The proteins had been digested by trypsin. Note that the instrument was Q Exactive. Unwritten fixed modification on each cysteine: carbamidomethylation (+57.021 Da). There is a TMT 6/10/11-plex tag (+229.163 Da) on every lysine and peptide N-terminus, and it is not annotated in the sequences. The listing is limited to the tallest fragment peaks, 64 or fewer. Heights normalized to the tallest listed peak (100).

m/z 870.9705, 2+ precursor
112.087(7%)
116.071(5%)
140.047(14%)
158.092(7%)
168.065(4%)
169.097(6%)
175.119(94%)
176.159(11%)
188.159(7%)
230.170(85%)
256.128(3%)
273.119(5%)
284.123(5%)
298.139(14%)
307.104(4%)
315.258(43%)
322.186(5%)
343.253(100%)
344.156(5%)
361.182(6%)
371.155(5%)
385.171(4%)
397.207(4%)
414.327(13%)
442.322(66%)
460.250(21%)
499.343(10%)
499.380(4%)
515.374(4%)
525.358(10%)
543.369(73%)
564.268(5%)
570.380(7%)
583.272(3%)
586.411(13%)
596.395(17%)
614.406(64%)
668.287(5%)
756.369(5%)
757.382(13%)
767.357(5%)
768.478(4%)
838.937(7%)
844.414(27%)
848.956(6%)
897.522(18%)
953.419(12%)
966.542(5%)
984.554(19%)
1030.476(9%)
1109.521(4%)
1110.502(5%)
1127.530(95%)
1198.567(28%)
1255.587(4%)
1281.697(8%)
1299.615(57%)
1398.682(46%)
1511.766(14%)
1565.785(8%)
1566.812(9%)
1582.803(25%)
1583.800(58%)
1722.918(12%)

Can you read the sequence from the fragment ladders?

The 2+ precursor ion, m/z 870.9705, has neutral mass 1739.926 Da.

y series from the C-terminal end, starting value H2O + H+ (19.018):
y1 175.119: +156.101 = R
y? 361.182: +186.063 = a gap that could be W, or A + D, or E + G
y? 460.250: +99.068 = V
y? 757.382: +297.132 = a gap that this step does not resolve
y? 844.414: +87.032 = S
y? 1030.476: +186.062 = a gap that could be W, or A + D, or E + G
y? 1127.530: +97.054 = P
y? 1198.567: +71.037 = A
y? 1299.615: +101.048 = T
y? 1398.682: +99.067 = V
From the final y ion to the full peptide (MH+): 342.25 = L/I with the terminal +229.16

b ladder, starting at 1.007 for a proton, read from the N-terminus:
b1 343.253: +342.246 = L/I with the terminal +229.16
b2 442.322: +99.069 = V
b3 543.369: +101.047 = T
b4 614.406: +71.037 = A
b6 768.478: +154.072 = a gap that could be G + P
b7 897.522: +129.044 = E
b8 984.554: +87.032 = S
b? 1566.812: +582.258 = a gap that this step does not resolve
Interval from the last b ion to the full peptide (MH+ less H2O): 156.11 = R

From b 768.478, y 1030.476 and the neutral mass: 57.01 = G

That gives LVTAPGES(297.132 Da)V(186.063 Da)R; these steps do not settle the rest. L stands for leucine or isoleucine, which have the same mass.

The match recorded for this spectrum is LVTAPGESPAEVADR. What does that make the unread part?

PAE weighs 297.132, for the gap of 297.132.
AD weighs 186.064, for the gap of 186.063.
Total: 1739.926 Da calculated, 1739.926 Da from the precursor.

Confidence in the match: 99%
Assigned peaks:
y_1: 175.119
y_3: 361.182
y_4: 460.250
y_7: 757.382
y_8: 844.414
y_10: 1030.476
y_11: 1127.530
y_11++: 564.268
y_12: 1198.567
y_13: 1299.615
y_14: 1398.682
b_1: 343.253
b_2: 442.322
b_3: 543.369
b_4: 614.406
b_6: 768.478
b_7: 897.522
b_8: 984.554
b_14: 1566.812
y_1-NH3: 158.092
y_2-NH3: 273.119
y_3-NH3: 344.156
y_11-H2O: 1109.521
y_11-NH3: 1110.502
b_3-H2O: 525.358
b_4-H2O: 596.395
b_8-H2O: 966.542
a_1: 315.258
a_2: 414.327
a_3: 515.374
a_4: 586.411
internal AP: 169.097
internal SPA: 256.128
internal PGE: 284.123
internal PAE: 298.139
internal PGES: 371.155
internal ESPA: 385.171
internal PAEV: 397.207
internal PAEVAD: 583.272
immonium R-NH3: 112.087
intact tag: 230.170